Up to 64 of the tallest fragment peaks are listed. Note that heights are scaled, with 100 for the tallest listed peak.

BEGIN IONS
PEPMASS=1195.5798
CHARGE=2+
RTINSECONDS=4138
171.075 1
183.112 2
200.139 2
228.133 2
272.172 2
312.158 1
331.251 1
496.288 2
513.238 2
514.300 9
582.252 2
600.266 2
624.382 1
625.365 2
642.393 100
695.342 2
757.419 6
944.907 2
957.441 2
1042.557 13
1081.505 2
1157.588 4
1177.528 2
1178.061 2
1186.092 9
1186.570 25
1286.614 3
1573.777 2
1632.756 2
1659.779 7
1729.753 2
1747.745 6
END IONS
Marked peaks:
- y5+, 642.393
- y6+, 757.419
- y9+, 1042.557
- y10+, 1157.588
- y11+, 1286.614
- y15+, 1659.779
- y20++, 1081.505
- b2+, 228.133
- b16+, 1632.756
- b17+, 1747.745
- y5-H2O+, 624.382
- y5-NH3+, 625.365
- b3-NH3+, 312.158
- b5-NH3+, 513.238
- b6-NH3+, 600.266
- b17-H2O+, 1729.753
- a2+, 200.139
- precursor-H2O++, 1186.092
- precursor-NH3++, 1186.570
- int(PRLE), 496.288
Peptide call: QVTSNSLSGTQEDGLDDPRLEK as its M+1 isotope
Confidence: 90%
Modifications: none; Formula: C97H161N29O41; Theoretical neutral mass: 2388.1405 Da; Cleavages seen: 7 of 21; Order not fixed by the main ion series: Q1-V2, T3-L7, S8-Q11, G14-D16, P18-K22

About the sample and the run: Sample origin: Homo sapiens. The peptides result from digestion with trypsin. Peptide fragmentation: HCD.